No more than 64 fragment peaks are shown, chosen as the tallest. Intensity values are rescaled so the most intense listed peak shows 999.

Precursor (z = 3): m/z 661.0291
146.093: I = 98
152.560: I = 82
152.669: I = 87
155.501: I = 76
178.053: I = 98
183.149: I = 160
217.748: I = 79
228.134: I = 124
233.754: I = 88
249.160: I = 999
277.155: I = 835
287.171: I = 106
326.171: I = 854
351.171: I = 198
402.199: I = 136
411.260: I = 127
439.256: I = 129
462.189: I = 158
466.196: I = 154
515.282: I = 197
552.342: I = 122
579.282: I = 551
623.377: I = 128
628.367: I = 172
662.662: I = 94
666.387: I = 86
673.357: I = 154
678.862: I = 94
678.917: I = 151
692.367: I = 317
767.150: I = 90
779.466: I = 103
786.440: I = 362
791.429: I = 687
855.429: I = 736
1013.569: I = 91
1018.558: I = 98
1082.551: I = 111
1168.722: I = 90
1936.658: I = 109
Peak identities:
y3 351.17
y4 466.20
y5 579.28
y6 692.37
y7 855.43
y9 1082.55
b2 277.16
b6 673.36
b7 786.44
b9 1013.57
y3-CH4SO 287.17
y4-CH4SO 402.20
y5-CH4SO 515.28
y6-CH4SO 628.37
y7-CH4SO 791.43
y9-CH4SO 1018.56
a2 249.16
int. IN 228.13
int. PLD 326.17
int. PLDI 439.26
int. PLDII 552.34
int. PLDIIN 666.39
Proposed peptides:
* LYAPLDIINIYLLDGM[+15.9949]K (prob. 99%)
Modified residues: oxidation on M16
Elemental formula: C93H149N19O26S
Monoisotopic mass: 1980.0642 Da
Error: +0.6 ppm
Organism: Synechocystis sp.
Measured neutral mass: 1980.065 Da

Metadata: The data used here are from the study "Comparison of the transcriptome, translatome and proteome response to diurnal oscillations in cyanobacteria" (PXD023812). The sample was obtained from Synechocystis sp. PCC 6803 substr. GT-I. The sample: strain: PCC 6803 substrain GT-I; material: cells; medium: BG-11; setting: turbidostat photobioreactor, artificial day-night light regime, 7% CO2. Digestion was done with trypsin. Measured on Q Exactive HF (HCD).